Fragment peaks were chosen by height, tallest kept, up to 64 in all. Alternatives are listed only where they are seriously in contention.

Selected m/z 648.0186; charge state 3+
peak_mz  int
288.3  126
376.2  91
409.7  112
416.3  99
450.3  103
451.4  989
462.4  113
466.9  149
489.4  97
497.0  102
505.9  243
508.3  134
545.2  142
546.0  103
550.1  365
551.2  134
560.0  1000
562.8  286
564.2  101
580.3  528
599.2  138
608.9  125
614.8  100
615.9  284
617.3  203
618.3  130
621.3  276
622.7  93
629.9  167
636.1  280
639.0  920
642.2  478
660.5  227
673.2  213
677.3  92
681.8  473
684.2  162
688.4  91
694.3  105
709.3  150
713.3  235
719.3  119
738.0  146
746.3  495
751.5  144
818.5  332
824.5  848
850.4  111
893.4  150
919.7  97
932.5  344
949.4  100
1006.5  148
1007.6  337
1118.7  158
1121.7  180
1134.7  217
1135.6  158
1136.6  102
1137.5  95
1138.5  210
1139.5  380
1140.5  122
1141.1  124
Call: (+304.21)-LATEVNWDEEK(+304.21)
Conf.: near certain
Modifications: a TMTpro tag on the N-terminus and a TMTpro tag on K11
Theoretical neutral mass: 1941.0341 Da
Error: -0.0 ppm
Bond coverage: 9 of 10
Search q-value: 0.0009
Measured neutral mass: 1941.034 Da
Residues whose order the peaks leave open: L1-A2
Peak assignments: b5^2 = 409.7; y1 = 451.4; b6^2 = 466.9; b2 = 489.4; y5^2 = 505.9; b7^2 = 560.0; y6^2 = 562.8; y2 = 580.3; b8^2 = 617.3; p-H2O^3 = 642.2; y8^2 = 677.3; b9^2 = 681.8; y3 = 709.3; b4 = 719.3; b10^2 = 746.3; b5 = 818.5; y4 = 824.5; b6 = 932.5; b7 = 1118.7

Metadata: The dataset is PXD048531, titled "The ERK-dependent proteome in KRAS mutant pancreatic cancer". Sample origin: Homo sapiens. The digestion used trypsin. Spectra from Orbitrap Fusion Lumos, fragmentation method CID. Fragment masses are of low resolution, good to about 0.5 m/z.